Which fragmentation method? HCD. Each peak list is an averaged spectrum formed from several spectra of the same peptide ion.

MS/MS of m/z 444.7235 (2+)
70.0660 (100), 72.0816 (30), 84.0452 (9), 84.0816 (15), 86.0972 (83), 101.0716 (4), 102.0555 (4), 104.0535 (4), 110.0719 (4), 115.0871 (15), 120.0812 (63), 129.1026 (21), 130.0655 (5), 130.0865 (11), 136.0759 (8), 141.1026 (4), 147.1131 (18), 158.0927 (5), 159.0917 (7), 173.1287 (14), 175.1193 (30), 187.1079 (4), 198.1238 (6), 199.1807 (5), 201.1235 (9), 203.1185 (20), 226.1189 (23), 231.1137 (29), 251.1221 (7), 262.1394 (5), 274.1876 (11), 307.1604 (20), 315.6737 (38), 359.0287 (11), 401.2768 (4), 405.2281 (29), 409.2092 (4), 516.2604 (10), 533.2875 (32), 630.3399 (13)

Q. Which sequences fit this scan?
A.
1. Q[Gln->pyro-Glu]FPQMVR - 99%

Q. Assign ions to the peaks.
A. Imm-P = 70.0660, Imm-V = 72.0816, a1 = 84.0452, Imm-Q = 101.0716, Imm-M = 104.0535, Imm-F = 120.0812, y1-NH3 = 158.0927, y1 = 175.1193, int(PQ-CO) = 198.1238, int(PQ) = 226.1189, a2 = 231.1137, y2 = 274.1876, y5-NH3++ = 307.1604, y5++ = 315.6737, y3 = 405.2281, y4-NH3 = 516.2604, y4 = 533.2875, y5 = 630.3399

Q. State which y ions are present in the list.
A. y1, y2, y3, y4 and y5.

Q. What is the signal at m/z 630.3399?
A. That peak, m/z 630.3399, is y5: the last 5 residues (PQMVR), charge 1+.